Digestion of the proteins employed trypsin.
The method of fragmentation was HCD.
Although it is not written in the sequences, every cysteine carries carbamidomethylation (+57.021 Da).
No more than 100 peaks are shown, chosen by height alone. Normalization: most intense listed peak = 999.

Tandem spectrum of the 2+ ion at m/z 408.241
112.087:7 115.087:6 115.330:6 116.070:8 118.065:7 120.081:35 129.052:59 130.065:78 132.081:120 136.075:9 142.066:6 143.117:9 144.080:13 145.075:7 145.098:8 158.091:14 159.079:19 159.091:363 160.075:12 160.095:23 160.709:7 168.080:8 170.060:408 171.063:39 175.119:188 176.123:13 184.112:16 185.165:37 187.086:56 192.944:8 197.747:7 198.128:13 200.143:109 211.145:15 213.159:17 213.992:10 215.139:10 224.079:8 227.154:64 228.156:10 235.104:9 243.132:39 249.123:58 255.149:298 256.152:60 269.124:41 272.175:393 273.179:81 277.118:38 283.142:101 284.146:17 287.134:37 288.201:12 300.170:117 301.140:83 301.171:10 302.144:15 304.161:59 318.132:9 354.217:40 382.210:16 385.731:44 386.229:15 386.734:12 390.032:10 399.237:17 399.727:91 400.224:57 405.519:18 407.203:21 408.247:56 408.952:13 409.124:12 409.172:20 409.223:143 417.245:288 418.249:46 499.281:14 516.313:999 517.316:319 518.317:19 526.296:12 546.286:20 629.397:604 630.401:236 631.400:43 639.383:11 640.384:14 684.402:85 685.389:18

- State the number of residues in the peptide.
  Number of residues: 6.

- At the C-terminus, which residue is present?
  Residue: arginine (R).

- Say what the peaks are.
  112.087 [imm. R-NH3]; 158.091 [y1-NH3]; 159.091 [imm. W]; 160.095 [imm. W+i]; 175.119 [y1]; 176.123 [y1+i]; 185.165 [int LV-CO]; 213.159 [int LV]; 215.139 [int IE-CO]; 243.132 [int IE]; 272.175 [a2]; 273.179 [a2+i]; 287.134 [y2-NH3]; 300.170 [b2]; 301.171 [b2+i]; 304.161 [y2]; 399.237 [b3]; 399.727 [p-NH3^2]; 417.245 [y3]; 418.249 [y3+i]; 516.313 [y4]; 517.316 [y4+i]; 518.317 [y4+2i]; 629.397 [y5]; 630.401 [y5+i]; 631.400 [y5+2i]

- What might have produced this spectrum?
  WLVIER
Estimated probability: 0.99
Lower-ranked matches: none

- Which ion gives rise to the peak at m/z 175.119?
  Peak m/z 175.119 -> y1: the last residue (R), charge 1+.

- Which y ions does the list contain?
  y1, y2, y3, y4 and y5.